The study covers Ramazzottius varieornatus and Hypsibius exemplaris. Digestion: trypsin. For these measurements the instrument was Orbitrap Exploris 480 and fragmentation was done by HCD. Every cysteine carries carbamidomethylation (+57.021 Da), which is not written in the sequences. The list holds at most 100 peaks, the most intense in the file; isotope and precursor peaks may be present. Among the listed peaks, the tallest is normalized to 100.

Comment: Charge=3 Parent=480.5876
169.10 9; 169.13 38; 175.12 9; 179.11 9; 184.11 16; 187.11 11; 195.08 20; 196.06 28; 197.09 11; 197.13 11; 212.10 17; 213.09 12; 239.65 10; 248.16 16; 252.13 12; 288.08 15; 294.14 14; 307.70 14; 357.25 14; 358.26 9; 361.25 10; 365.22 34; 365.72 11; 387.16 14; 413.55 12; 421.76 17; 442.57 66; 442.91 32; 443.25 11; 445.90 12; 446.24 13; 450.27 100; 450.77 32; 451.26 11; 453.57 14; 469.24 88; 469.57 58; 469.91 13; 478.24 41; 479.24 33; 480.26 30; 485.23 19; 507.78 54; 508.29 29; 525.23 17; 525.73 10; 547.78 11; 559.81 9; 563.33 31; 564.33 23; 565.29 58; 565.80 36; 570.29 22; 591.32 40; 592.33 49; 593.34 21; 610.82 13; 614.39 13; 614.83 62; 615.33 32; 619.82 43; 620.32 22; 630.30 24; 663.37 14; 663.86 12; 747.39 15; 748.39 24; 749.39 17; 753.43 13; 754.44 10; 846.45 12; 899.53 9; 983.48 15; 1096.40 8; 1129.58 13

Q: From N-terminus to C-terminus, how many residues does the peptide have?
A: 13 amino acid residues.

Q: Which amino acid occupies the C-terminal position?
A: Lysine (K)

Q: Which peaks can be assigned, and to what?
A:
184.11,a2
195.08,b2-NH3
212.10,b2
288.08,DDG internal
294.14,b3-NH3
307.70,y5 2+
357.25,y3
365.22,y6 2+
365.72,y6 2+ isotope
421.76,y7 2+
442.57,y12 3+
442.91,y12 3+ isotope
450.27,y8 2+
450.77,y8 2+ isotope
507.78,y9 2+
508.29,y9 2+ isotope
565.29,y10 2+
565.80,y10 2+ isotope
614.39,y5
614.83,y11 2+
615.33,y11 2+ isotope
663.37,y12 2+
899.53,y8
1129.58,y10

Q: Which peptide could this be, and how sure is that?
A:
* NPVDDGIDRTPLK: 0.99